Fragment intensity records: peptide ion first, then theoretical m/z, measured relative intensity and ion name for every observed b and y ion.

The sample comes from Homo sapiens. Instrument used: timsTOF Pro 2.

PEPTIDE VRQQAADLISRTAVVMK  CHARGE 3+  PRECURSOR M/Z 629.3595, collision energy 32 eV
- mz:278.153 ab:13 <y2+>
- mz:377.222 ab:24 <y3+>
- mz:385.201 ab:10 <b7++>
- mz:402.742 ab:11 <y7++>
- mz:502.800 ab:3 <y9++>
- mz:512.294 ab:12 <b4+>
- mz:547.327 ab:1 <y5+>
- mz:559.342 ab:16 <y10++>
- mz:583.331 ab:6 <b5+>
- mz:619.852 ab:14 <b11++>
- mz:648.375 ab:9 <y6+>
- mz:652.374 ab:12 <y12++>
- mz:654.368 ab:11 <b6+>
- mz:705.894 ab:11 <b13++>
- mz:751.922 ab:10 <y14++>
- mz:755.428 ab:14 <b14++>
- mz:769.395 ab:25 <b7+>
- mz:804.476 ab:6 <y7+>
- mz:804.963 ab:100 <b15++>
- mz:815.951 ab:12 <y15++>
- mz:870.483 ab:24 <b16++>
- mz:882.479 ab:7 <b8+>
- mz:891.508 ab:14 <y8+>
- mz:995.563 ab:7 <b9+>
- mz:1004.592 ab:4 <y9+>
- mz:1117.676 ab:8 <y10+>

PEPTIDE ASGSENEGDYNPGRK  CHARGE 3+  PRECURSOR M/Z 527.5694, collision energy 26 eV
- mz:432.173 ab:43 <b5+>
- mz:457.288 ab:21 <y4+>
- mz:639.789 ab:86 <y11++>
- mz:711.816 ab:100 <y13++>
- mz:734.394 ab:74 <y6+>

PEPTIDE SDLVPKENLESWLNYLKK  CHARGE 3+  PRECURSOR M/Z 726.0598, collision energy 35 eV
- mz:275.208 ab:57 <y2+>
- mz:316.150 ab:69 <b3+>
- mz:415.219 ab:76 <b4+>
- mz:442.230 ab:41 <b8++>
- mz:482.784 ab:54 <y7++>
- mz:526.300 ab:50 <y8++>
- mz:551.355 ab:39 <y4+>
- mz:563.293 ab:49 <b10++>
- mz:590.822 ab:65 <y9++>
- mz:606.809 ab:35 <b11++>
- mz:640.366 ab:23 <b6+>
- mz:647.364 ab:71 <y10++>
- mz:665.398 ab:52 <y5+>
- mz:768.906 ab:39 <y12++>
- mz:769.409 ab:18 <b7+>
- mz:778.482 ab:62 <y6+>
- mz:813.412 ab:38 <b14++>
- mz:832.954 ab:44 <y13++>
- mz:881.480 ab:100 <y14++>
- mz:883.452 ab:34 <b8+>
- mz:931.015 ab:45 <y15++>
- mz:951.486 ab:19 <b16++>
- mz:964.561 ab:58 <y7+>
- mz:987.557 ab:50 <y16++>
- mz:996.536 ab:23 <b9+>
- mz:1045.070 ab:40 <y17++>
- mz:1051.594 ab:34 <y8+>
- mz:1125.579 ab:4 <b10+>
- mz:1180.636 ab:41 <y9+>
- mz:1212.611 ab:22 <b11+>

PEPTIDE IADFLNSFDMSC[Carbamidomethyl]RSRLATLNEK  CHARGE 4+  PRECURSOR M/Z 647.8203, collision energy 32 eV
- mz:300.155 ab:53 <b3+>
- mz:390.198 ab:62 <y3+>
- mz:560.308 ab:50 <b5+>
- mz:783.398 ab:52 <y13++>
- mz:788.451 ab:43 <y7+>
- mz:840.911 ab:48 <y14++>
- mz:914.446 ab:100 <y15++>
- mz:957.962 ab:49 <y16++>
- mz:1014.983 ab:69 <y17++>

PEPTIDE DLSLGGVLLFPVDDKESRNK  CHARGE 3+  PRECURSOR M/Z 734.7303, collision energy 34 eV
- mz:229.118 ab:18 <b2+>
- mz:316.150 ab:38 <b3+>
- mz:429.234 ab:69 <b4+>
- mz:486.256 ab:61 <b5+>
- mz:594.304 ab:55 <y10++>
- mz:633.331 ab:37 <y5+>
- mz:642.346 ab:12 <b7+>
- mz:667.839 ab:66 <y11++>
- mz:724.381 ab:56 <y12++>
- mz:755.430 ab:62 <b8+>
- mz:761.426 ab:31 <y6+>
- mz:780.923 ab:73 <y13++>
- mz:830.457 ab:70 <y14++>
- mz:858.968 ab:65 <y15++>
- mz:876.453 ab:47 <y7+>
- mz:887.478 ab:100 <y16++>
- mz:944.020 ab:69 <y17++>
- mz:987.536 ab:56 <y18++>
- mz:991.480 ab:16 <y8+>
- mz:1015.582 ab:23 <b10+>
- mz:1090.549 ab:10 <y9+>
- mz:1187.601 ab:61 <y10+>
- mz:1334.670 ab:27 <y11+>

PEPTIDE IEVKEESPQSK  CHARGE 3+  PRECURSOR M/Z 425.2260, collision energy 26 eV
- mz:234.145 ab:95 <y2+>
- mz:243.134 ab:92 <b2+>
- mz:459.256 ab:59 <y4+>
- mz:466.738 ab:98 <y8++>
- mz:470.297 ab:48 <b4+>
- mz:516.272 ab:51 <y9++>
- mz:546.288 ab:54 <y5+>
- mz:564.283 ab:39 <b10++>
- mz:580.793 ab:97 <y10++>
- mz:675.331 ab:73 <y6+>
- mz:804.373 ab:51 <y7+>
- mz:932.468 ab:100 <y8+>

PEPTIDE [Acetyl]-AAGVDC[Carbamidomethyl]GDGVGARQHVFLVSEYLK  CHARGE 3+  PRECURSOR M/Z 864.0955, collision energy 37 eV
- mz:242.114 ab:59 <b3+>
- mz:341.182 ab:49 <b4+>
- mz:423.260 ab:43 <y3+>
- mz:456.209 ab:24 <b5+>
- mz:639.335 ab:74 <y5+>
- mz:673.261 ab:67 <b7+>
- mz:738.403 ab:66 <y6+>
- mz:788.288 ab:51 <b8+>
- mz:796.865 ab:31 <b16++>
- mz:823.954 ab:53 <y14++>
- mz:845.309 ab:61 <b9+>
- mz:851.487 ab:48 <y7+>
- mz:870.400 ab:69 <b17++>
- mz:873.489 ab:76 <y15++>
- mz:901.999 ab:24 <y16++>
- mz:926.942 ab:100 <b18++>
- mz:988.023 ab:51 <y18++>
- mz:998.556 ab:63 <y8+>
- mz:1068.039 ab:64 <y19++>
- mz:1084.513 ab:39 <b21++>
- mz:1097.624 ab:47 <y9+>
- mz:1125.552 ab:60 <y20++>
- mz:1166.045 ab:83 <b22++>

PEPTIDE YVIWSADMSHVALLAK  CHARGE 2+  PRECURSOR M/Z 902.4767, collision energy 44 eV
- mz:218.150 ab:81 <y2+>
- mz:263.139 ab:58 <b2+>
- mz:331.234 ab:36 <y3+>
- mz:376.223 ab:74 <b3+>
- mz:444.318 ab:46 <y4+>
- mz:515.355 ab:83 <y5+>
- mz:562.302 ab:49 <b4+>
- mz:649.334 ab:51 <b5+>
- mz:751.482 ab:33 <y7+>
- mz:835.398 ab:40 <b7+>
- mz:838.515 ab:32 <y8+>
- mz:969.555 ab:55 <y9+>
- mz:1084.582 ab:64 <y10+>
- mz:1155.619 ab:52 <y11+>
- mz:1242.651 ab:100 <y12+>
- mz:1289.598 ab:15 <b11+>
- mz:1360.635 ab:25 <b12+>
- mz:1428.730 ab:52 <y13+>
- mz:1541.814 ab:47 <y14+>
- mz:1586.804 ab:26 <b14+>